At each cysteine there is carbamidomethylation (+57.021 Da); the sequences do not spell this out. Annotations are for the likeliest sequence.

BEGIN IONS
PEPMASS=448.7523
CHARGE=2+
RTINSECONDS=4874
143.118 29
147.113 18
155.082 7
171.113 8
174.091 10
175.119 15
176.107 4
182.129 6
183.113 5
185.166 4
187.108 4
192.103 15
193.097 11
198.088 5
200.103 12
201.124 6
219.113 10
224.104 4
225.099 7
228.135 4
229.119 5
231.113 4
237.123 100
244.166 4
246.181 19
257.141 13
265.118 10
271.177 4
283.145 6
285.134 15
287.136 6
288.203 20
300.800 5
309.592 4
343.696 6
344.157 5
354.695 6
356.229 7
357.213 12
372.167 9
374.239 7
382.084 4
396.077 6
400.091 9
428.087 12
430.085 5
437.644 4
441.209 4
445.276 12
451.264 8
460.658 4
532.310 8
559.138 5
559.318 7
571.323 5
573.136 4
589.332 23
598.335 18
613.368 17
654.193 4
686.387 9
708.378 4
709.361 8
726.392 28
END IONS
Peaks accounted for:
- a2, 143.118
- b2, 171.113
- y1, 175.119
- a3, 271.177
- y2, 288.203
- y3, 451.264
- y4, 598.335
- y5-NH3, 709.361
- y5, 726.392
Putative peptide: AVQFYLR
Reliability: near certain
Close rivals: none close
Modified residues: none | Elemental formula: C43H65N11O10 | Precursor error: -1.7 ppm | Share of listed intensity explained: 21% | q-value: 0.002 | Stretches of unproven order: A1-V2

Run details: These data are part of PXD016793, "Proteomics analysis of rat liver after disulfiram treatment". Origin (species): Rattus norvegicus. Experimental condition: strain: Sprague-Dawley; material: liver; treatment: disulfiram; dose: 100 mg/kg body weight; medium: standard diet; time: 12 weeks. Peptides were produced with trypsin as the protease. Setup: Q Exactive, HCD.